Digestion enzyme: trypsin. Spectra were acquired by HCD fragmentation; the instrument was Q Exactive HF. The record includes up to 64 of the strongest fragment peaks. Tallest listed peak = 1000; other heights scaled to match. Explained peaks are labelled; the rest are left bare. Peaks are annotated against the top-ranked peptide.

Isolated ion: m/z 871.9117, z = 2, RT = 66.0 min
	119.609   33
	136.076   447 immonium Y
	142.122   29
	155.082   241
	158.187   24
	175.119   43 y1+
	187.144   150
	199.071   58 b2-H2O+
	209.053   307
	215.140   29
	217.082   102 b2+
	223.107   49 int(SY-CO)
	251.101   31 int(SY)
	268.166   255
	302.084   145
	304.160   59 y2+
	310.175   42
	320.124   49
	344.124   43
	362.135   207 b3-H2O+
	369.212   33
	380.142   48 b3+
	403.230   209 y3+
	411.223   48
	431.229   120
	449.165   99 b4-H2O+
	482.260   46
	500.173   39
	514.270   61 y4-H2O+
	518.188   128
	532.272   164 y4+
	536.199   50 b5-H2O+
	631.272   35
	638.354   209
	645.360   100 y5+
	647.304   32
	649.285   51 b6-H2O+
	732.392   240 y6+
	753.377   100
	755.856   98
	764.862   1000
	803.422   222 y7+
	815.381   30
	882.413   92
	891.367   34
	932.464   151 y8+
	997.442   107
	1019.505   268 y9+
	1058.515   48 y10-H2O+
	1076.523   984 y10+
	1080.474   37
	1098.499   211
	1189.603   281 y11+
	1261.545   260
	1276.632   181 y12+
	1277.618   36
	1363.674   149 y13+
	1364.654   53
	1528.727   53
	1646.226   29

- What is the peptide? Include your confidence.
  ESYSSLGSEASIEVER (confident, 99%)

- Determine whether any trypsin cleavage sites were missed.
  None present.

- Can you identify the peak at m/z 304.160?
  m/z 304.160, ion y2+, the last 2 residues (ER), charge 1+.

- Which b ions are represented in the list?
  b2 and b3.

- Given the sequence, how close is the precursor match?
  The calculated m/z is 871.9076, so the error is +4.7 ppm.